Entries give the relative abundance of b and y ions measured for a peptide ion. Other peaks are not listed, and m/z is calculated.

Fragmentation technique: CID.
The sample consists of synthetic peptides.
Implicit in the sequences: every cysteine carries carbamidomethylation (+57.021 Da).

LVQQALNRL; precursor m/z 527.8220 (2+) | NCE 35
213.160 10 b2
288.203 10 y2
341.218 19 b3
357.716 1 y6^2+
402.246 37 y3
421.746 60 y7^2+
462.275 100 b8^2+
469.277 20 b4
471.280 24 y8^2+
515.330 46 y4
540.314 17 b5
586.367 39 y5
653.398 16 b6
714.426 44 y6
767.441 6 b7
842.484 41 y7
923.542 1 b8
941.553 1 y8

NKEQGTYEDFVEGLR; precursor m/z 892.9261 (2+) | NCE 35
345.224 25 y3
372.188 22 b3
411.193 2 b7^2+
474.267 21 y4
475.714 6 b8^2+
500.246 11 b4
557.268 3 b5
564.272 1 y9^2+
573.336 22 y5
606.762 3 b10^2+
614.796 1 y10^2+
643.307 2 y11^2+
658.315 6 b6
707.336 6 y12^2+
720.404 90 y6
805.870 2 b14^2+
821.379 11 b7
835.431 53 y7
950.421 11 b8
964.473 42 y8
1065.448 47 b9
1127.537 56 y9
1212.517 9 b10
1228.584 31 y10
1285.606 100 y11
1311.585 13 b11
1413.664 53 y12
1440.628 15 b12
1542.707 51 y13
1610.733 8 b14

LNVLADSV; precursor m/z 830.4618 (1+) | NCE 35
327.203 21 b3
440.287 18 b4
504.266 14 y5
511.324 26 b5
603.335 16 y6
626.351 52 b6
713.383 100 b7
717.378 3 y7

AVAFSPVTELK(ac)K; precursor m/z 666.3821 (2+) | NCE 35
242.150 10 b3
317.218 4 y2
389.218 11 b4
428.761 7 y7^2+
430.302 7 y3
472.277 7 y8^2+
476.250 25 b5
545.811 12 y9^2+
559.345 6 y4
581.329 56 y10^2+
630.864 2 y11^2+
660.393 4 y5
672.372 2 b7
759.461 3 y6
773.419 4 b8
856.514 100 y7
902.462 3 b9
943.546 73 y8
1015.546 4 b10
1090.614 24 y9
1161.651 20 y10
1185.651 17 b11

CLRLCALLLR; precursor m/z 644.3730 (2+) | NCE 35
274.122 13 b2
288.203 29 y2
352.173 4 b5^2+
373.223 2 y6^2+
387.691 20 b6^2+
401.287 19 y3
429.765 4 y7^2+
430.223 40 b3
444.233 15 b7^2+
500.775 19 b8^2+
507.816 21 y8^2+
514.371 27 y4
543.307 17 b4
557.317 15 b9^2+
564.358 13 y9^2+
585.408 42 y5
703.338 14 b5
745.439 57 y6
774.375 35 b6
858.523 84 y7
887.459 67 b7
1000.543 92 b8
1113.627 100 b9

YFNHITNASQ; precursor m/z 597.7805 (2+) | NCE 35
234.108 45 y2
305.146 13 y3
311.139 3 b2
385.693 3 y7^2+
419.188 15 y4
425.182 3 b3
442.715 5 y8^2+
445.711 3 b7^2+
481.230 18 b8^2+
516.249 19 y9^2+
520.236 19 y5
524.746 26 b9^2+
562.241 11 b4
633.320 3 y6
675.325 27 b5
770.379 2 y7
776.373 27 b6
884.422 8 y8
890.416 26 b7
961.453 100 b8
1031.490 16 y9
1048.485 94 b9

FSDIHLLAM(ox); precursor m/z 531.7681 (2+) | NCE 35
166.053 25 y1
235.108 11 b2
237.090 62 y2
350.135 19 b3
414.718 1 y7^2+
449.245 4 b8^2+
458.234 4 y8^2+
463.219 17 b4
600.278 27 b5
713.362 28 b6
826.446 100 b7
828.428 36 y7
897.483 77 b8
915.460 10 y8

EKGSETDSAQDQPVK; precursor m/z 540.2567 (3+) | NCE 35
246.181 1 y2
293.663 2 y5^2+
343.234 31 y3
357.693 13 y6^2+
374.161 2 b7^2+
393.211 9 y7^2+
402.198 2 b4
417.677 5 b8^2+
436.727 8 y8^2+
453.196 19 b9^2+
471.293 9 y4
494.241 5 y9^2+
517.225 23 b10^2+
531.241 3 b5
574.739 12 b11^2+
586.320 28 y5
632.289 2 b6
638.768 36 b12^2+
681.313 3 y13^2+
687.294 2 b13^2+
714.378 48 y6
736.829 100 b14^2+
747.316 8 b7
785.415 5 y7
834.348 4 b8
872.447 4 y8
905.385 7 b9

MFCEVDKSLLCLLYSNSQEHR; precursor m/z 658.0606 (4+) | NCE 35
279.116 3 b2
312.178 1 y2
429.197 2 y7^2+
439.147 2 b3
441.220 1 y3
455.694 1 b7^2+
469.554 2 y11^3+
499.210 3 b8^2+
507.249 3 y12^3+
510.728 9 y8^2+
544.944 1 y13^3+
567.270 10 y9^2+
568.189 3 b4
569.279 2 y4
612.294 2 b10^2+
616.653 4 y15^3+
623.812 11 y10^2+
667.258 2 b5
688.018 8 y17^3+
692.309 2 b11^2+
703.828 22 y11^2+
731.032 14 y18^3+
748.851 1 b12^2+
760.370 23 y12^2+
770.354 2 y6
782.285 3 b6
784.375 100 y19^3+
805.393 1 b13^2+
816.912 3 y13^2+
833.398 63 y20^3+
857.386 4 y7
860.428 4 y14^2+
886.925 1 b14^2+
924.475 1 y15^2+
997.412 2 b8
1020.449 2 y8
1110.496 2 b9

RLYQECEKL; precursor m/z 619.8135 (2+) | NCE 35
260.197 11 y2
270.192 4 b2
275.139 1 y4^2+
339.660 1 y5^2+
345.682 1 b5^2+
389.239 3 y3
403.689 2 y6^2+
433.256 15 b3
490.219 3 b7^2+
541.763 3 y8^2+
549.270 14 y4
554.266 9 b8^2+
561.314 23 b4
678.313 3 y5
690.357 38 b5
806.371 3 y6
850.388 27 b6
969.435 2 y7
979.430 100 b7
1082.519 2 y8
1107.525 9 b8

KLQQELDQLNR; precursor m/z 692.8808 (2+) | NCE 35
242.186 6 b2
289.162 8 y2
323.169 2 y5^2+
370.245 8 b3
402.246 10 y3
498.303 2 b4
530.305 100 y4
572.291 2 y9^2+
627.346 7 b5
628.833 11 y10^2+
645.331 36 y5
740.430 9 b6
758.416 41 y6
855.457 71 b7
887.458 39 y7
983.516 6 b8
1015.517 41 y8
1096.600 7 b9
1143.575 29 y9
1210.643 5 b10
1256.659 28 y10

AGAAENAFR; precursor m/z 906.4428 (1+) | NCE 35
271.140 2 b4
322.187 4 y2
393.224 7 y3
400.183 3 b5
507.267 100 y4
514.226 9 b6
585.263 15 b7
636.310 6 y5
707.347 17 y6
732.331 16 b8
778.384 29 y7
835.406 7 y8

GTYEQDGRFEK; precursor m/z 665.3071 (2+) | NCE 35
276.155 8 y2
318.677 1 y5^2+
322.140 2 b3
423.224 21 y3
440.220 7 y7^2+
451.182 12 b4
504.741 20 y8^2+
579.325 9 y4
586.273 94 y9^2+
592.254 3 b10^2+
636.346 100 y5
694.268 11 b6
751.289 62 b7
879.432 57 y7
907.390 26 b8
1008.474 31 y8
1054.459 15 b9
1171.538 9 y9
1183.501 55 b10